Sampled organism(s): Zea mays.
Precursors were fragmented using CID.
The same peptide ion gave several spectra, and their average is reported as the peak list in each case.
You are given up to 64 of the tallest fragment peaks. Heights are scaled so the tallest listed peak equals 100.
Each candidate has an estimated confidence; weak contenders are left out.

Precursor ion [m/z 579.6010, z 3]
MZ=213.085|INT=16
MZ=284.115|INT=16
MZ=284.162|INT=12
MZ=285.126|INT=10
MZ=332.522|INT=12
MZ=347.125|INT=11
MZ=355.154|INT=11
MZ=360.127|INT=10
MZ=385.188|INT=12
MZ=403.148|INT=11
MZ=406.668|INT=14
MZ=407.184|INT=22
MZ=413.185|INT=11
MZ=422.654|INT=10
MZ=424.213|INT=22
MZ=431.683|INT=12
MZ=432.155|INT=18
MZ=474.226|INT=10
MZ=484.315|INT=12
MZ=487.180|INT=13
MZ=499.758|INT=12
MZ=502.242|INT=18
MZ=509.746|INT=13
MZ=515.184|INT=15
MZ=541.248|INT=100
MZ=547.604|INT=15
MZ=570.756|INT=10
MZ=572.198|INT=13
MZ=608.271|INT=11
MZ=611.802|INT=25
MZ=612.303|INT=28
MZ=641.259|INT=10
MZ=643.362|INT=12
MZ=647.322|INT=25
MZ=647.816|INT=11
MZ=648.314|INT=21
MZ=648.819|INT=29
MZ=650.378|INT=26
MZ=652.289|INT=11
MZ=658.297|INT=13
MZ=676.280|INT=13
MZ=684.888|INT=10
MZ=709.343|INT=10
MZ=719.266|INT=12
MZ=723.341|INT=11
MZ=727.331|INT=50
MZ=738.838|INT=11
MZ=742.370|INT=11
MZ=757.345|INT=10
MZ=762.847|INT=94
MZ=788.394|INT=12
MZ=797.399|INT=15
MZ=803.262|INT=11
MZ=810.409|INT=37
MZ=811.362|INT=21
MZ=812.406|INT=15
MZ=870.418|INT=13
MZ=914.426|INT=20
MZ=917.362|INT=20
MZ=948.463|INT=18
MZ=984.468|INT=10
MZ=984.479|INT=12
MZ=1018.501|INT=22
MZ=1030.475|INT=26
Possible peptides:
* DPAC[+57.0215]AGFAHC[+57.0215]LLNYK: 99%
PTMs: carbamidomethylation on C4 and carbamidomethylation on C10; Elemental formula: C76H113N21O22S2; Monoisotopic mass: 1735.7810 Da; Intensity explained: 51%; Bonds covered: 11 of 14; Order not shown by the fragments: N13-K15
Peak labels: 213.09 -> b2; 284.12 -> b3; 360.13 -> AC[+57.0215]AG internal; 407.18 -> y3-NH3; 413.19 -> GFAH internal; 424.21 -> y3; 474.23 -> y7++; 509.75 -> y8++; 515.18 -> b5; 541.25 -> y14+++; 572.20 -> b6; 611.80 -> y10++; 612.30 -> y10++ M+1; 647.32 -> y11++; 647.82 -> y11++ M+1; 650.38 -> y5; 719.27 -> b7; 727.33 -> y12++; 762.85 -> y13++; 810.41 -> y6; 811.36 -> y14++; 1018.50 -> y8